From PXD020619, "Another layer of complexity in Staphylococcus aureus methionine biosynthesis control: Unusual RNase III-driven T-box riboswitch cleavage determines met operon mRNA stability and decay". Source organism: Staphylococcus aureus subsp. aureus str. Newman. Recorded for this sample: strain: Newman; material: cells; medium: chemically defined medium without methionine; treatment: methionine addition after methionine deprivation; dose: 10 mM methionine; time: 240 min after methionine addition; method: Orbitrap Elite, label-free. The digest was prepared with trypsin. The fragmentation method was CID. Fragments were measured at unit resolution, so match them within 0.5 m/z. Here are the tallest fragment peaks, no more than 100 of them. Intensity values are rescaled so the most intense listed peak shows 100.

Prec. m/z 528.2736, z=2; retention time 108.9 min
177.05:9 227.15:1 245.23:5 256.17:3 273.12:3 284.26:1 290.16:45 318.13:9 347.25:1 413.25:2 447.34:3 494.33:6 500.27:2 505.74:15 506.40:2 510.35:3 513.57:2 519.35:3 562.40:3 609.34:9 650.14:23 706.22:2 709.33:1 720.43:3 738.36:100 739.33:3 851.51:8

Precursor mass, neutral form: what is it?
From (m/z − 1.00728) × 2 we get 1054.533 Da.

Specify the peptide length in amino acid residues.
Number of residues: 8.

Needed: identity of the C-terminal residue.
Lysine, i.e. K.

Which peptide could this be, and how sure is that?
[Carbamidomethyl]-FIEDFSIK, 85%; else something else, 15%

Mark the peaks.
177.05 a1+
290.16 a2+
318.13 b2+
347.25 y3+
447.34 b3+
494.33 y4+
519.35 precursor-H2O++
562.40 b4+
609.34 y5+
709.33 b5+
720.43 y6-H2O+
738.36 y6+
739.33 y6+ isotope
851.51 y7+

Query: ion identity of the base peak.
Ion y6+ is the peak at m/z 738.36: the last 6 residues (EDFSIK), charge 1+.

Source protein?
Inosine-5'-monophosphate dehydrogenase (guaB, P65169), residues 145 to 152.